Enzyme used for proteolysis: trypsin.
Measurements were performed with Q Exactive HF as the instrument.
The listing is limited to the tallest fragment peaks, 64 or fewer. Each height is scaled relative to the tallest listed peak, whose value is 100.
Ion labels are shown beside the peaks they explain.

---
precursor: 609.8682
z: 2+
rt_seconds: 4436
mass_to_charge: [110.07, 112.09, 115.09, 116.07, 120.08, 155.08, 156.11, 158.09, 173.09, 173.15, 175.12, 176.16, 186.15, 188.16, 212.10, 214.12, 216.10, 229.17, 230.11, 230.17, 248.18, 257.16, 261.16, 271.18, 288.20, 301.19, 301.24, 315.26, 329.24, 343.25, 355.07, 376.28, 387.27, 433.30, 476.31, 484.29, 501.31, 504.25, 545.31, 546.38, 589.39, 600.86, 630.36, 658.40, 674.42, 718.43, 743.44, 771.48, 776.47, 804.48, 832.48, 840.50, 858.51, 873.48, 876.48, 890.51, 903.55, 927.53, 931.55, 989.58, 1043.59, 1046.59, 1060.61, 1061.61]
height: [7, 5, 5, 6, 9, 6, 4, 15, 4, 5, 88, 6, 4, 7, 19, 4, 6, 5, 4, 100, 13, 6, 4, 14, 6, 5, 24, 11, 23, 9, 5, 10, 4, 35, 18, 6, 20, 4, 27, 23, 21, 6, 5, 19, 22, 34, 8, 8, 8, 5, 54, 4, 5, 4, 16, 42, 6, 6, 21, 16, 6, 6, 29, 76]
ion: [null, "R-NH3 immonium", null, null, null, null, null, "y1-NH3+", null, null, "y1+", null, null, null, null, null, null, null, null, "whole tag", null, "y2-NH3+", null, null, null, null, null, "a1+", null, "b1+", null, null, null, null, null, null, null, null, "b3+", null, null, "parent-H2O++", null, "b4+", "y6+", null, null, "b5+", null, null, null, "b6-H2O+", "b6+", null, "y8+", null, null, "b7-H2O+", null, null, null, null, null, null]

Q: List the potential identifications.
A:
1. (+229.16)-ISDILSSVR	0.90
Looks chimeric with: (+229.16)-VFLENVIR/2 at m/z 609.87, with y2+ 288.20, y3+ 387.27, b2+ 476.31, y4+ 501.31, b3+ 589.39, y5+ 630.36, b4+ 718.43, y6+ 743.44, b5+ 832.48, y7+ 890.51, b6+ 931.55